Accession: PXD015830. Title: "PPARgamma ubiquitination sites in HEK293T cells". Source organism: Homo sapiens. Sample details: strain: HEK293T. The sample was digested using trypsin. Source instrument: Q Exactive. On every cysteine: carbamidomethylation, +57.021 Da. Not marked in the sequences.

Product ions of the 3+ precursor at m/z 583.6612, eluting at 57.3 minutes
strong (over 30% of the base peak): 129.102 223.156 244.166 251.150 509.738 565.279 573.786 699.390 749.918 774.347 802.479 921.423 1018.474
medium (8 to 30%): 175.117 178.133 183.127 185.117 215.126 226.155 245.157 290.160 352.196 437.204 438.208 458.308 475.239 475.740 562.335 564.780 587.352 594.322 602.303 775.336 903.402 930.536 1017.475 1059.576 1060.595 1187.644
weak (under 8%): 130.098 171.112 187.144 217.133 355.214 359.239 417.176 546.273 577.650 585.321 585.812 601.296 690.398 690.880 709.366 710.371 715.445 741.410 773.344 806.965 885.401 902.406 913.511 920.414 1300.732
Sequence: HITPLQEQSKEVAIR - almost certain
PTMs: none
Molecular formula: C76H129N23O24
Calculated monoisotopic mass: 1747.9581 Da
Bonds covered: 12 of 14
Source protein: Peroxisome proliferator-activated receptor gamma (PPARG, P37231)
Organism: Homo sapiens
Measured neutral mass: 1747.962 Da
Order not fixed by the main ion series: H1-I2, A13-I14
Ions assigned: 175.117 is y(1) +R, 359.239 is y(3) +AI, 458.308 is y(4) +V, 587.352 is y(5) +E, 715.445 is y(6) +K, 802.479 is y(7) +S, 930.536 is y(8) +Q, 1059.576 is y(9) +E, 1187.644 is y(10) +Q, 594.322 is y(10)^2, 1300.732 is y(11) +L, 699.390 is y(12)^2 +P, 749.918 is y(13)^2 +T, 251.150 is b(2) +HI, 352.196 is b(3) +T, 562.335 is b(5) +PL, 690.398 is b(6) +Q, 913.511 is y(8)-NH3, 585.321 is y(10)-H2O^2, 585.812 is y(10)-NH3^2, 690.880 is y(12)-NH3^2, 741.410 is y(13)-NH3^2, 223.156 is a(2), 577.650 is p-H2O^3